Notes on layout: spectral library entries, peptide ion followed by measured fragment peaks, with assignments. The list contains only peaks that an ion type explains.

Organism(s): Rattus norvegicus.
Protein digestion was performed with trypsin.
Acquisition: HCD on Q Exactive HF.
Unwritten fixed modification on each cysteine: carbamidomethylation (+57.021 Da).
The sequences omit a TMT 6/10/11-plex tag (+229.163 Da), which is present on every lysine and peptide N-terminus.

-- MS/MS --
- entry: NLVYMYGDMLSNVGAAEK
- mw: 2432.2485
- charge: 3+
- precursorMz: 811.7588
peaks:
104.053 (28) = immonium M
136.076 (24) = immonium Y
230.171 (23) = intact tag
336.120 (18) = int YGD
376.276 (42) = y1
467.160 (8) = int MYGD
505.320 (27) = y2
556.365 (25) = b3
576.357 (36) = y3
704.415 (100) = y5
719.430 (34) = b4
850.472 (42) = b5
1004.555 (14) = y8
1013.535 (11) = b6
1185.585 (44) = b8
1316.625 (20) = b9
Posterior probability: 98%

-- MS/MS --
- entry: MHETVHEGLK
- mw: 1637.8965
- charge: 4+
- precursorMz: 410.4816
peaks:
102.056 (24) = immonium E
110.072 (100) = immonium H
230.171 (36) = intact tag
249.639 (5) = b2²⁺
355.679 (5) = b4-H2O²⁺
361.211 (15) = b1
364.684 (10) = b4²⁺
376.276 (68) = y1
482.750 (5) = b6²⁺
489.359 (12) = y2
498.271 (8) = b2
546.385 (26) = y3
675.424 (7) = y4
728.360 (8) = b4
827.436 (9) = b5
Posterior probability: 99%

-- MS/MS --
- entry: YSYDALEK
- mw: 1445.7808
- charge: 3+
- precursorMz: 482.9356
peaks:
102.055 (16) = immonium E
136.076 (42) = immonium Y
230.171 (66) = intact tag
376.276 (100) = y1
480.266 (18) = b2
487.311 (14) = y2-H2O
505.319 (92) = y2
618.406 (13) = y3
643.330 (14) = b3
758.356 (76) = b4
829.393 (39) = b5
Posterior probability: 99%

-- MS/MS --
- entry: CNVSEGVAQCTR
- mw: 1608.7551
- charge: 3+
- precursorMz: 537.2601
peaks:
102.056 (17) = immonium E
157.098 (7) = int GV
175.120 (12) = y1
200.104 (7) = int AQ
274.105 (10) = int SEG
276.167 (11) = y2
390.201 (9) = b1
419.171 (7) = y3-NH3
436.199 (22) = y3
476.251 (5) = a2
504.244 (50) = b2
547.231 (9) = y4-NH3
564.257 (36) = y4
575.319 (12) = a3
603.313 (42) = b3
618.269 (6) = y5-NH3
635.295 (100) = y5
672.336 (16) = b4-H2O
690.347 (17) = b4
734.368 (9) = y6
791.385 (43) = y7
819.383 (15) = b5
876.411 (65) = b6
902.418 (5) = y8-H2O
920.432 (19) = y8
975.478 (5) = b7
1007.460 (14) = y9
Posterior probability: 99%

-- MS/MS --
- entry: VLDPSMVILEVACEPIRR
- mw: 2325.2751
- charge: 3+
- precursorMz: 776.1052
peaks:
104.054 (20) = immonium M
175.119 (41) = y1
230.171 (59) = intact tag
271.183 (25) = y4²⁺
301.245 (12) = a1
329.239 (30) = b1
442.324 (16) = b2
500.774 (15) = y8²⁺
557.351 (78) = b3
741.437 (13) = b5
872.472 (26) = b6
884.440 (14) = y7-NH3
885.475 (100) = y15²⁺
971.553 (28) = b7
1076.588 (13) = b17²⁺
1077.093 (19) = b17²⁺ M+1
1084.632 (18) = b8
Posterior probability: 90%